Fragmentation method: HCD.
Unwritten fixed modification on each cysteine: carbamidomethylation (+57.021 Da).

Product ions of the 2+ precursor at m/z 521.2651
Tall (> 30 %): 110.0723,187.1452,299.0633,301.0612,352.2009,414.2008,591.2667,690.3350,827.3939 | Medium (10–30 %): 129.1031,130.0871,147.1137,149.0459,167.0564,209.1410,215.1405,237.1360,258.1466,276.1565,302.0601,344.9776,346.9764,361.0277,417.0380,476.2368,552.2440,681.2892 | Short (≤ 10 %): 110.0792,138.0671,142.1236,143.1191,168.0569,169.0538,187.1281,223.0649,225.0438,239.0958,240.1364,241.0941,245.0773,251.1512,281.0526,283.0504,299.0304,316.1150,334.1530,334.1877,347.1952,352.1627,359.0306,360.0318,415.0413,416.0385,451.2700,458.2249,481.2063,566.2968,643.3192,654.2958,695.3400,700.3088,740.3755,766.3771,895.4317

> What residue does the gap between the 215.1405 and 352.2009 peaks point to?
Gap: 137.0604 | Match: histidine (H) | Residue mass: 137.0589

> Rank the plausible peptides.
1. TIHVDEAEK (confidence 0.99)

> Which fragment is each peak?
147.11 = y1 | 276.16 = y2 | 347.20 = y3 | 476.24 = y4 | 591.27 = y5 | 690.34 = y6 | 827.39 = y7 | 414.20 = y7^2 | 215.14 = b2 | 352.20 = b3 | 451.27 = b4 | 566.30 = b5 | 695.34 = b6 | 766.38 = b7 | 129.10 = y1-H2O | 130.09 = y1-NH3 | 258.15 = y2-H2O | 458.22 = y4-H2O | 334.19 = b3-H2O | 187.15 = a2 | 209.14 = int(HV-CO) | 237.14 = int(HV) | 245.08 = int(DE) | 251.15 = int(IH) | 316.12 = int(DEA) | 352.16 = int(HVD) | 481.21 = int(HVDE) | 110.07 = immonium H

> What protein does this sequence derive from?
Cyclin-A2 (CCNA2, P20248), residues 100 to 108.